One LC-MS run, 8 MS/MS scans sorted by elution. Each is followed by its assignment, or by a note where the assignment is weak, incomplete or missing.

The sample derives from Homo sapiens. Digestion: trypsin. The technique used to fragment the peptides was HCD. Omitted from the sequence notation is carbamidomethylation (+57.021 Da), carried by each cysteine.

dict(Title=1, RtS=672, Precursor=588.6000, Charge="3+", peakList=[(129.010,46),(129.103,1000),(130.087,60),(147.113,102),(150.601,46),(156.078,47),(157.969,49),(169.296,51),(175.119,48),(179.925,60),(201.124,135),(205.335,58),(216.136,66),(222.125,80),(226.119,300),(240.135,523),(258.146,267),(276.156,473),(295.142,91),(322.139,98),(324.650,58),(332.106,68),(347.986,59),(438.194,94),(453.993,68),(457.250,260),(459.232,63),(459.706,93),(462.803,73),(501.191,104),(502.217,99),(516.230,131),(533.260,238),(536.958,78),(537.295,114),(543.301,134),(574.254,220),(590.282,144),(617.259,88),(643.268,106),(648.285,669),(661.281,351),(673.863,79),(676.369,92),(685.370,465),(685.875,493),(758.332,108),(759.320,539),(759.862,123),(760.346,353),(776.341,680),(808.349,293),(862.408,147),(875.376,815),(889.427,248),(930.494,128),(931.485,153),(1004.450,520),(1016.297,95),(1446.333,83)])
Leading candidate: NKSN[Deamidated]ESVDIQDQEEK (80%); else N[Deamidated]KSNESVDIQDQEEK (10%)
The site of the modification is ambiguous.
Annotated peaks (best match):
  129.103 y1-18
  130.087 y1-17
  147.113 y1
  216.136 KS internal
  226.119 b2-17
  258.146 y2-18
  276.156 y2
  322.139 b6-18^2
  324.650 y5^2
  438.194 b8^2
  501.191 QDQE internal
  516.230 y4-17
  533.260 y4
  574.254 b5
  643.268 b6-18
  648.285 y5
  661.281 b6
  758.332 y6-18
  759.320 y6-17
  760.346 b7
  776.341 y6
  875.376 b8
  889.427 y7
  1004.450 y8

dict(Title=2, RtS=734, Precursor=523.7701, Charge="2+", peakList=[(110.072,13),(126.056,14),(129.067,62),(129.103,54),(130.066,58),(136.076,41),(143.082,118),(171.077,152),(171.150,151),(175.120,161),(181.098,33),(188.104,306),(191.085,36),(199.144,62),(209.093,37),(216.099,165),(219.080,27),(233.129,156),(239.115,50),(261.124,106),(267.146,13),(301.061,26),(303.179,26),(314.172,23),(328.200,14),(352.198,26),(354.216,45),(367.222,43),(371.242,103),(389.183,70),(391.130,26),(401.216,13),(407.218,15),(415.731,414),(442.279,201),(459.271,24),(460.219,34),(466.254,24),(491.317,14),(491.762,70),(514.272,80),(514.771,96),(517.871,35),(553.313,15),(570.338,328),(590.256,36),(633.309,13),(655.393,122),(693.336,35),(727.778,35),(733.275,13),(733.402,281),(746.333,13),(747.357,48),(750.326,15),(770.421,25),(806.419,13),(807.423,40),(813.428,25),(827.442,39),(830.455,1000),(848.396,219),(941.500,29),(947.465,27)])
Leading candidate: NTPYQAPVR at M+1 (55%); else N[Deamidated]TPYQAPVR (35%)
A deamidated peptide is hard to tell from a heavier isotope of the unmodified one.
Annotated peaks (best match):
  136.076 imm(Y)
  175.120 y1
  188.104 a2
  216.099 b2
  233.129 PY-28 internal
  261.124 PY internal
  354.216 y3-17
  371.242 y3
  389.183 PYQ internal
  407.218 y7-17^2
  415.731 y7^2
  442.279 y4
  460.219 PYQA internal
  466.254 y8^2
  514.272 prec-18^2
  514.771 prec-18^2 M+1
  553.313 y5-17
  570.338 y5
  733.402 y6
  813.428 y7-17
  830.455 y7

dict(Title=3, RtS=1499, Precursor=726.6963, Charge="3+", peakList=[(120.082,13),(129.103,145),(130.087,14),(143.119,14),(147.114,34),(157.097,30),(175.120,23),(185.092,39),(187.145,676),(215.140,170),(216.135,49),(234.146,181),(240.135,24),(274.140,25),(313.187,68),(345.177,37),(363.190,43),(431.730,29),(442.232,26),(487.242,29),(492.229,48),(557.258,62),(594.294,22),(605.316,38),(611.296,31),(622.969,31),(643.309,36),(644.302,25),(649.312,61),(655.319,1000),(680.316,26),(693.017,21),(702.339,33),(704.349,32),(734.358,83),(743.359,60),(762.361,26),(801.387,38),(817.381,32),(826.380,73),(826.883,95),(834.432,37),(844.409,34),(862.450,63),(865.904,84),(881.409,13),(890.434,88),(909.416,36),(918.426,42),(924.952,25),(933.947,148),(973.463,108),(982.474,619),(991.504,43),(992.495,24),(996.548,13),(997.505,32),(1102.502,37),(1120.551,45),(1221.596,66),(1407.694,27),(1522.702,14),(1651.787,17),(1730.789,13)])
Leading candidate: TLPSKEDSVTEEKEIEESK (99%)
Annotated peaks:
  129.103 y1-18
  130.087 y1-17
  147.114 y1
  157.097 PS-28 internal
  185.092 PS internal
  187.145 a2
  215.140 b2
  216.135 y2-18
  234.146 y2
  313.187 PSK internal
  345.177 y3-18
  363.190 y3
  431.730 y7^2
  442.232 PSKE internal
  487.242 y8-18^2
  492.229 y4
  557.258 PSKED internal
  594.294 b11^2
  605.316 y5
  611.296 y10^2
  622.969 y16^3
  655.319 y17^3
  693.017 y18^3
  704.349 y12^2
  734.358 y6
  817.381 y14-18^2
  826.380 y14^2
  826.883 y14^2 M+1
  862.450 y7
  890.434 y15^2
  924.952 y16-18^2
  933.947 y16^2
  973.463 y17-18^2
  982.474 y17^2
  991.504 y8
  1120.551 y9
  1221.596 y10
  1407.694 y12
  1522.702 y13
  1651.787 y14

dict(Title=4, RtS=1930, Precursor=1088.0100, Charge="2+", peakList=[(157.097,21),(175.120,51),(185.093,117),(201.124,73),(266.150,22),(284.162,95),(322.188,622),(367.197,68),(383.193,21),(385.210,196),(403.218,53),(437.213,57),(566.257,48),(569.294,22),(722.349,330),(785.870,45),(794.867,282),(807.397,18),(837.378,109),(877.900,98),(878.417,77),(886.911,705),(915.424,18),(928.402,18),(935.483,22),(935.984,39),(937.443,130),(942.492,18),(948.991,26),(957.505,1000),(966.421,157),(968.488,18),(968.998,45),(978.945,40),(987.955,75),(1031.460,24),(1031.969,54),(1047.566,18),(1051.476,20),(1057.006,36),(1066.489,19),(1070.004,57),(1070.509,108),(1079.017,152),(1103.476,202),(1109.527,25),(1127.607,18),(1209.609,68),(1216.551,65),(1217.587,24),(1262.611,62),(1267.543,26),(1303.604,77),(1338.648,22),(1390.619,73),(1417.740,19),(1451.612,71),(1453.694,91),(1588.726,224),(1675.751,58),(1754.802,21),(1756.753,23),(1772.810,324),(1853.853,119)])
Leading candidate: LSTTPSPTSSLHEDGVEDFR (90%)
Annotated peaks:
  157.097 GV internal
  175.120 y1
  185.093 PS internal
  201.124 b2
  284.162 b3-18
  322.188 y2
  383.193 TPSP internal
  385.210 b4-18
  403.218 b4
  437.213 y3
  566.257 y4
  569.294 b6-18
  722.349 y6
  785.870 y14-18^2
  794.867 y14^2
  837.378 y7
  877.900 y16-18^2
  886.911 y16^2
  937.443 y17^2
  966.421 y8
  978.945 y18-18^2
  987.955 y18^2
  1031.460 y19^2
  1031.969 y19^2 M+1
  1079.017 prec-18^2
  1103.476 y9
  1209.609 b12
  1216.551 y10
  1303.604 y11
  1338.648 b13
  1390.619 y12
  1453.694 b14
  1588.726 y14
  1675.751 y15
  1754.802 y16-18
  1772.810 y16
  1853.853 b18

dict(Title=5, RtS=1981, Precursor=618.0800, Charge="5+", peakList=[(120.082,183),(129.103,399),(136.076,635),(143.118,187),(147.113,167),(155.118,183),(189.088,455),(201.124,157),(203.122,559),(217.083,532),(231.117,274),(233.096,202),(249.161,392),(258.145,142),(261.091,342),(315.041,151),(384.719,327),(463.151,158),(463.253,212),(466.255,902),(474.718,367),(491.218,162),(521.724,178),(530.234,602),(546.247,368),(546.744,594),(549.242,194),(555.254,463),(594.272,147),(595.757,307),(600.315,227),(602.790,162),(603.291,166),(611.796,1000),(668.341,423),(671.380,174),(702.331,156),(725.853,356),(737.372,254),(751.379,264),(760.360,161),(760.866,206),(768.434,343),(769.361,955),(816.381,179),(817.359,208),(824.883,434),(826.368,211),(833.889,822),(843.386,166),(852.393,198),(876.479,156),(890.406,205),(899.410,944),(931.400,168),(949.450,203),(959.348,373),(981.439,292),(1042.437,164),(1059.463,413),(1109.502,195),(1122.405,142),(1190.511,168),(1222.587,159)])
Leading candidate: SEEKLDN[Deamidated]NQMVMESDILQEDHHTSQK (85%); else SEEKLDNN[Deamidated]QMVMESDILQEDHHTSQK (15%)
The site of the modification is ambiguous.
Annotated peaks (best match):
  129.103 y1-18
  147.113 y1
  189.088 a2
  203.122 MV-28 internal
  217.083 b2
  231.117 MV internal
  233.096 ME-28 internal
  258.145 y2-17
  261.091 ME internal
  463.151 MESD internal
  463.253 y4
  491.218 y8^2
  521.724 b9-17^2
  530.234 b9^2
  546.247 y9-18^2
  546.744 y9-17^2
  555.254 y9^2
  595.757 b10^2
  600.315 y5
  602.790 y10-18^2
  603.291 y10-18^2 M+1
  611.796 y10^2
  668.341 y11^2
  702.331 b6
  725.853 y12^2
  737.372 y6
  760.360 y13-18^2
  760.866 y13-18^2 M+1
  769.361 y13^2
  817.359 b7
  824.883 y14-18^2
  833.889 y14^2
  852.393 y7
  890.406 y15-18^2
  899.410 y15^2
  931.400 b8
  981.439 y8
  1042.437 b9-17
  1059.463 b9
  1109.502 y9
  1190.511 b10
  1222.587 y10

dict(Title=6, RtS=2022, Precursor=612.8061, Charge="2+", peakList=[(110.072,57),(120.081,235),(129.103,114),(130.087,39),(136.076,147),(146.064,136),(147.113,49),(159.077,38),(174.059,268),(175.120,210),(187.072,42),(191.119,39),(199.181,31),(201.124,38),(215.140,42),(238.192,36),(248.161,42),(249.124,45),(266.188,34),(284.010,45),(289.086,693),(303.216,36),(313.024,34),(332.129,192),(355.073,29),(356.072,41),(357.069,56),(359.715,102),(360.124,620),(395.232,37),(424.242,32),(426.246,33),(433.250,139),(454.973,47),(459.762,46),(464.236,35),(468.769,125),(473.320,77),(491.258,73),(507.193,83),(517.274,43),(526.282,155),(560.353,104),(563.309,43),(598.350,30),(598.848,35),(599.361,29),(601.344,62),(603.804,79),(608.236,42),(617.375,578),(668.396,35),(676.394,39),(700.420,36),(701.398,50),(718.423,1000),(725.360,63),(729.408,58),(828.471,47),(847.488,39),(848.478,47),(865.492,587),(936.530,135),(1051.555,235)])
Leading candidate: [Acetyl]-MDAFTGSGLKR (99%)
Annotated peaks:
  120.081 imm(F)
  146.064 a1
  159.077 TG internal
  174.059 b1
  175.120 y1
  187.072 DA internal
  249.124 FT internal
  289.086 b2
  303.216 y2
  332.129 a3
  359.715 y7^2
  360.124 b3
  424.242 y8-18^2
  433.250 y8^2
  459.762 y9-18^2
  468.769 y9^2
  473.320 y4
  507.193 b4
  517.274 y10-18^2
  526.282 y10^2
  560.353 y5
  599.361 y6-18
  603.804 prec-18^2
  608.236 b5
  617.375 y6
  701.398 y7-17
  718.423 y7
  847.488 y8-18
  865.492 y8
  936.530 y9
  1051.555 y10

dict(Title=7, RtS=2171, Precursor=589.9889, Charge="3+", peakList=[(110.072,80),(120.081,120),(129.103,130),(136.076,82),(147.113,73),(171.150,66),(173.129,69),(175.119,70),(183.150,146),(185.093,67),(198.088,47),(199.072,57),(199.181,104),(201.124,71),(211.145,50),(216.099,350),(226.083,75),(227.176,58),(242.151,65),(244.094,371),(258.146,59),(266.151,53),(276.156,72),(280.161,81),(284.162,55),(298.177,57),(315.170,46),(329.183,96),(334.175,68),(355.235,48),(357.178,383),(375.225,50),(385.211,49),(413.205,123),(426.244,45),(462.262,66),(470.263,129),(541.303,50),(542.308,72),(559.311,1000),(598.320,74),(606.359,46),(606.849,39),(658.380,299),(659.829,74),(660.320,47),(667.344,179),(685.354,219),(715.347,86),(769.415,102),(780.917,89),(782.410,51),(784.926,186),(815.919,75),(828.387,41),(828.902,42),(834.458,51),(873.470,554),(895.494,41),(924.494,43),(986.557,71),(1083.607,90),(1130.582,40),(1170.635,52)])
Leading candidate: NEIIQSPISQVPSVEK (99%)
Annotated peaks:
  129.103 y1-18
  147.113 y1
  173.129 IS-28 internal
  183.150 PI-28 internal
  185.093 SP internal
  199.181 II-28 internal
  201.124 IS internal
  211.145 PI internal
  216.099 a2
  226.083 b2-18
  227.176 II internal
  242.151 IQ internal
  244.094 b2
  258.146 y2-18
  266.151 VPS-18 internal
  276.156 y2
  280.161 y5^2
  284.162 VPS internal
  298.177 SPI internal
  315.170 SQV internal
  329.183 a3
  355.235 IIQ internal
  357.178 b3
  375.225 y3
  385.211 y7-17^2
  413.205 PSVE internal
  462.262 y4
  470.263 b4
  541.303 y5-18
  542.308 y10^2
  559.311 y5
  598.320 b5
  658.380 y6
  667.344 b6-18
  685.354 b6
  769.415 y7-17
  782.410 b7
  873.470 y8
  895.494 b8
  986.557 y9
  1083.607 y10
  1170.635 y11

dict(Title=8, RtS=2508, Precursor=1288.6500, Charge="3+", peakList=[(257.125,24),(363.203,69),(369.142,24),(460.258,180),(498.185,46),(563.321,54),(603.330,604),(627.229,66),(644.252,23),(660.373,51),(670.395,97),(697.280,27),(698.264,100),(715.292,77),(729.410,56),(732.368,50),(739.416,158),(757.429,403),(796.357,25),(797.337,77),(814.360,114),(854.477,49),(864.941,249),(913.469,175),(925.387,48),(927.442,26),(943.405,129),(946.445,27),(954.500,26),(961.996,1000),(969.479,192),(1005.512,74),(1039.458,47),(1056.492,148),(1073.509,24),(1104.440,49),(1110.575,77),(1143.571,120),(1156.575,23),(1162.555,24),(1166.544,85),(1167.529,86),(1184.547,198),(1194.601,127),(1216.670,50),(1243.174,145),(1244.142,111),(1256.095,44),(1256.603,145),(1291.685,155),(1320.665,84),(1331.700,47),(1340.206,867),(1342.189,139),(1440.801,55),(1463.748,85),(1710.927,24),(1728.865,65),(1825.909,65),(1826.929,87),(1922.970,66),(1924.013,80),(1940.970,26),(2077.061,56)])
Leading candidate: QQEEEAVELQPPPPAPLSPPPPAPTAPQPPGDPLMSR at M+1 (90%)
Annotated peaks:
  257.125 b2
  363.203 PPPA internal
  369.142 b3-17
  460.258 PPPPA internal
  498.185 b4-17
  563.321 PPAPLS internal
  603.330 y5
  627.229 b5-17
  644.252 b5
  697.280 b6-18
  698.264 b6-17
  715.292 b6
  732.368 y14^2
  796.357 b7-18
  797.337 b7-17
  814.360 b7
  864.941 y17^2
  913.469 y18^2
  925.387 b8-18
  943.405 b8
  961.996 y19^2
  969.479 y9
  1005.512 y20^2
  1039.458 b9-17
  1056.492 b9
  1110.575 y22^2
  1166.544 b10-18
  1167.529 b10-17
  1184.547 b10
  1194.601 y11
  1291.685 y26^2
  1331.700 y27-17^2
  1340.206 y27^2
  1463.748 y14
  1728.865 y17
  1825.909 y18
  1922.970 y19
  1940.970 b18